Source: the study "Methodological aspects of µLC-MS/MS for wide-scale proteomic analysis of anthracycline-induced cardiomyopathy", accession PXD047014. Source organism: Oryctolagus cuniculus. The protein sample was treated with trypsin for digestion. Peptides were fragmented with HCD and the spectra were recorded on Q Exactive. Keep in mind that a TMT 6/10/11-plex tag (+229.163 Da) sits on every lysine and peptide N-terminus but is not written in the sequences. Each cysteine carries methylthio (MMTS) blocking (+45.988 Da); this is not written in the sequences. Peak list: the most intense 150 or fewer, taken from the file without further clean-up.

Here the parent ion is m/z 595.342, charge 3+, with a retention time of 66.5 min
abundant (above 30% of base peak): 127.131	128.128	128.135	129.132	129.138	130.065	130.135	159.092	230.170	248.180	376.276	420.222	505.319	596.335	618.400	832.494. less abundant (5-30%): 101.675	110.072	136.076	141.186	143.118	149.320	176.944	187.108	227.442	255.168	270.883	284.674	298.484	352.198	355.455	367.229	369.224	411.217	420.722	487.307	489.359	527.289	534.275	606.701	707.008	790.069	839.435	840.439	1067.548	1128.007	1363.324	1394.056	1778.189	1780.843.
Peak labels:
ion	m/z
y1	376.276
y2	505.319
y3	618.400
y5	832.494
b1	367.229
b5	839.435
b5²⁺	420.222
b7	1067.548
b7²⁺	534.275
y2-H2O	487.307
b5-H2O²⁺	411.217
imm. H	110.072
imm. W	159.092
whole tag	230.170
reporter	127.131
reporter	128.128
reporter	128.135
reporter	129.132
reporter	129.138
reporter	130.135
b5²⁺ M+1	420.722
b5 M+1	840.439
Candidate sequences: {"HTQWGIDVLEK": 0.99}
Modified residues: only the fixed ones
Matched intensity: 68%
Cleavages seen: 7 of 10
Stretches of unproven order: T2-G5